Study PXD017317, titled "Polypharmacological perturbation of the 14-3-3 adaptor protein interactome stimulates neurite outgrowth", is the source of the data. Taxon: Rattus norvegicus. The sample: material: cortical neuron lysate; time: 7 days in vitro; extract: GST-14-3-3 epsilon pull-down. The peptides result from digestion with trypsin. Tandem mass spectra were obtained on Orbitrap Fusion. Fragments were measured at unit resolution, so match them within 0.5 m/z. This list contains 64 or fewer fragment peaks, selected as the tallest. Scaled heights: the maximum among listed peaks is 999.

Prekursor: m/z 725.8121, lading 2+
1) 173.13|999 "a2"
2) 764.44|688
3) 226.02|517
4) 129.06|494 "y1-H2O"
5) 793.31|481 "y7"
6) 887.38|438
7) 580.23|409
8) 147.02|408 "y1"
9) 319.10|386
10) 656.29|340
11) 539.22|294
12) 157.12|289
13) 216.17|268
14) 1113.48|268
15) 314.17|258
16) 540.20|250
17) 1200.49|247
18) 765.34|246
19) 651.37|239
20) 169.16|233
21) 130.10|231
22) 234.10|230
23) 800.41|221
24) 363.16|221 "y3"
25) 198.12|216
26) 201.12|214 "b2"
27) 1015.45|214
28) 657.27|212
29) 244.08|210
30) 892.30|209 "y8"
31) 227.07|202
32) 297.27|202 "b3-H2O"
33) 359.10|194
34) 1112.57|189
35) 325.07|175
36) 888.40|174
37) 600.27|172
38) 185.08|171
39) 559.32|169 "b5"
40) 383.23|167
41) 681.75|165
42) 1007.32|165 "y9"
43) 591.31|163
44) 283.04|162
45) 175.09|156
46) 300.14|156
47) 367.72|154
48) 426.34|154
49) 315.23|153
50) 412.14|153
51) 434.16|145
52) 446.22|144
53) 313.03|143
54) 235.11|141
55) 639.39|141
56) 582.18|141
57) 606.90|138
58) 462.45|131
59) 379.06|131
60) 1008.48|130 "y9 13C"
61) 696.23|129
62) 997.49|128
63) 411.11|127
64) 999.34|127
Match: SLNEDVGEEDSEK, 99%
Precursor error: -0.7 ppm | Bond coverage: 6 of 12 | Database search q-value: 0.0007 | Source protein: Regulator of G-protein signaling 12 (Rgs12, O08774) | Residues: 879-891 | Organism: Rattus norvegicus | Order not fixed by the main ion series: S1-L2, N3-E4, G7-D10, S11-E12